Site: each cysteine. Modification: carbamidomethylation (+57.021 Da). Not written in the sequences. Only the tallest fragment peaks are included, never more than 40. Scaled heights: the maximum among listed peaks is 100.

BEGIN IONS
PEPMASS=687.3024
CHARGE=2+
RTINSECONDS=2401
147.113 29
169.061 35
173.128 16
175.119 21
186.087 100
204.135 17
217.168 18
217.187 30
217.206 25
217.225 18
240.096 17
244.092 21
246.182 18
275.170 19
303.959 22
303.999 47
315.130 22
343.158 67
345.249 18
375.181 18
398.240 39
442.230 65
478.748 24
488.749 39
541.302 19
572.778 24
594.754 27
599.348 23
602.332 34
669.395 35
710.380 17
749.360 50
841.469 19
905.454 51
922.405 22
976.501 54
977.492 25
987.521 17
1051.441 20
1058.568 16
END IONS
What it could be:
* ANHEDWEMVSR (90%)
Calculated mass: 1372.5830 Da | Matched intensity: 19% | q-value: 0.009 | Source protein: Starch-binding domain-containing protein 1 (STBD1, E1BAJ4) | Location: 187-197 | Species: Bos taurus
Peaks accounted for:
y1	175.12
y7	922.41
y8	1051.44
y9++	594.75
b2	186.09
b2-NH3	169.06
Likely co-fragmented peptide: NAEAM[+15.9949]LQGPGLAGK [z=2] - y1 147.11, y2 204.14, y3 275.17, b3 315.13, y7 599.35, y10 987.52, y11 1058.57

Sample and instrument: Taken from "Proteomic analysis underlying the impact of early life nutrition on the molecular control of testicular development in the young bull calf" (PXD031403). Sample: Bos taurus. Sample conditions: material: testes parenchyma. enzyme=trypsin. Which instrument and fragmentation? Q Exactive and HCD.